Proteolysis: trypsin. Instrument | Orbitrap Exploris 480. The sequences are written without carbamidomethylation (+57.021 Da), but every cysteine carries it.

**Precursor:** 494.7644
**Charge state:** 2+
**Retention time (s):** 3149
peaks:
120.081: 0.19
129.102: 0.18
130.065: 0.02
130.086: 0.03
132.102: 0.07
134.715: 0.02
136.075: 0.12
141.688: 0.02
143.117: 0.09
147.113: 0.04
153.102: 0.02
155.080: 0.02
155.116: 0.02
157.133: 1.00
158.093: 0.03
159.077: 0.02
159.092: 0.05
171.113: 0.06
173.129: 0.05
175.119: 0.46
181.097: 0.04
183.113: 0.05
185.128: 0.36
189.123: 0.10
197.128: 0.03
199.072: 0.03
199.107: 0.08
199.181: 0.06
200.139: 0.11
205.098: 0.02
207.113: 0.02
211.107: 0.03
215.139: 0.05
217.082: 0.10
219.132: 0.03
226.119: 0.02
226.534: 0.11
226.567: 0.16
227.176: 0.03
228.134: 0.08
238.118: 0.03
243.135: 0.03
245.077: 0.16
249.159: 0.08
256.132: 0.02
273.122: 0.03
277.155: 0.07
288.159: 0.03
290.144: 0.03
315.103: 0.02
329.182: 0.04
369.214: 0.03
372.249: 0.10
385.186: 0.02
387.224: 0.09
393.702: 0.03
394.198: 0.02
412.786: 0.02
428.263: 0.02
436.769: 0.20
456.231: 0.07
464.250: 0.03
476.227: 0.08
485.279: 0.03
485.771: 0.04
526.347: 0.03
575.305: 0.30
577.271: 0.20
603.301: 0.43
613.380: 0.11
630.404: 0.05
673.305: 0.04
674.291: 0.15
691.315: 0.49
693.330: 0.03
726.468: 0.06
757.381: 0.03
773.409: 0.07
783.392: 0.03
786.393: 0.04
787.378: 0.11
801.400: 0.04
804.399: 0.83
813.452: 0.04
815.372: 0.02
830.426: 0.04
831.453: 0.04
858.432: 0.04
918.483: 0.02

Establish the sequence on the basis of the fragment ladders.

Precursor at m/z 494.7644 and 2+, hence neutral mass 987.514 Da.

y-ion series, C-terminus onward, starting at 19.018 (water plus a proton):
y1 175.119: +156.101 = R
y2 290.144: +115.025 = D
y3 476.227: +186.083 = W
y4 577.271: +101.044 = T
y5 691.315: +114.044 = N
y6 804.399: +113.084 = L/I
Last y -> MH+ (whole peptide): 184.12 = a gap that could be A + L/I

Reading, N- to C-terminus: (184.12 Da)LNTWDR (unresolved stretches are given as masses). I and L are not distinguished.

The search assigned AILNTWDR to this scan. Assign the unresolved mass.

The gap of 184.12 is AI, calculated 184.121.
Peptide mass: 987.514 Da (calculated).

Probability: 0.99
Labelled peaks: 157.133: a2; 158.093: y1-NH3; 159.092: immonium W; 175.119: y1; 185.128: b2; 199.181: int(IL-CO); 200.139: int(LN-CO); 227.176: int(IL); 228.134: int(LN); 273.122: y2-NH3; 290.144: y2; 329.182: int(LNT); 393.702: y6-H2O++; 476.227: y3; 577.271: y4; 673.305: y5-H2O; 674.291: y5-NH3; 691.315: y5; 786.393: y6-H2O; 787.378: y6-NH3; 804.399: y6